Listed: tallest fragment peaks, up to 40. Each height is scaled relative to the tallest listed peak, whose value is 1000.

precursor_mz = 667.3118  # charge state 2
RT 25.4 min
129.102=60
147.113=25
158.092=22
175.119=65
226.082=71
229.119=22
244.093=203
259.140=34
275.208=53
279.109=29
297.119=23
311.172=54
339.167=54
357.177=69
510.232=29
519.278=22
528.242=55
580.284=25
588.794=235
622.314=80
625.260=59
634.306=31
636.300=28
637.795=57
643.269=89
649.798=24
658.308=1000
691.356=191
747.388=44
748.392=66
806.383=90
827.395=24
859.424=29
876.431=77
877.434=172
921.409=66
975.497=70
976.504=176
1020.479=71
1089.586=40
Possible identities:
1) [Acetyl]-DRVDDALC[Carbamidomethyl]ATR (prob. 85%)
Calculated monoisotopic mass: 1332.6092 Da | Intensity explained: 57% | Bonds covered: 7 of 10 | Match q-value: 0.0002 | Neutral mass: 1332.609 Da | Order not shown by the fragments: A6-L7, C8-T10
Fragment ions: 175.119 [y1]; 691.356 [y6]; 806.383 [y7]; 921.409 [y8]; 1020.479 [y9]; 588.794 [y10++]; 528.242 [b4]; 643.269 [b5]; 827.395 [b7]; 158.092 [y1-NH3]; 259.140 [y2-NH3]; 580.284 [y10-NH3++]; 297.119 [b2-NH3]; 510.232 [b4-H2O]; 625.260 [b5-H2O]; 658.308 [prec-H2O++]

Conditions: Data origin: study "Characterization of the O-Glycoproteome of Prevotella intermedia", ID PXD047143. The biological material was derived from Prevotella intermedia ATCC 25611 = DSM 20706. The enzyme used for digestion was trypsin. Acquisition instrument: Orbitrap Fusion Lumos.